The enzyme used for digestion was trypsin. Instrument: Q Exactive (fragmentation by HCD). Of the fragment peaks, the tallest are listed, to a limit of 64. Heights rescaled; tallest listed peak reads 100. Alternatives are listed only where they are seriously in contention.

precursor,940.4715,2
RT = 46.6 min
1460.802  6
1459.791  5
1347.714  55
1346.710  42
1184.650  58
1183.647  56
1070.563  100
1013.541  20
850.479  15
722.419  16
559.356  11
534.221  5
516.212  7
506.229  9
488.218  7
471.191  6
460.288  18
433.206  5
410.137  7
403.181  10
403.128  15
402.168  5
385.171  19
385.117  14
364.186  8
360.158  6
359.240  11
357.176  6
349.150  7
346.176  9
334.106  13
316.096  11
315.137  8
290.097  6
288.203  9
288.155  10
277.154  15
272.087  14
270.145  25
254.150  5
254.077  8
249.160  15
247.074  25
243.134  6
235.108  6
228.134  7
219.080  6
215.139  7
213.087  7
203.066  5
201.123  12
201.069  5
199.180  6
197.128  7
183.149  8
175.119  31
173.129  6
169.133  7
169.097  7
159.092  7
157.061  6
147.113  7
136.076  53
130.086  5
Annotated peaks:
175.119	y_1
288.203	y_2
359.240	y_3
460.288	y_4
559.356	y_5
722.419	y_6
850.479	y_7
1013.541	y_8
1070.563	y_9
1183.647	y_10
1346.710	y_11
1459.791	y_12
247.074	b_2
334.106	b_3
534.221	b_5
316.096	b_3-H2O
403.128	b_4-H2O
516.212	b_5-H2O
219.080	a_2
506.229	a_5
173.129	SL-CO internal
201.123	SL internal
203.066	DS internal
249.160	LY-CO internal
270.145	SSL-H2O internal
272.087	DSS-H2O internal
277.154	LY internal
288.155	SSL internal
290.097	DSS internal
346.176	SLY-H2O internal
349.150	GYQ internal
364.186	SLY internal
403.181	DSSL internal
136.076	imm Y
1184.650	y_10 13C
1347.714	y_11 13C
1460.802	y_12 13C
Proposed sequence: MDSSLYLGYQYVTALR
Confidence: 99%
Modified residues: none
Molecular formula: C85H130N20O26S
Calculated monoisotopic mass: 1878.9186 Da
Explained intensity: 79%
Bonds covered: 14 of 15
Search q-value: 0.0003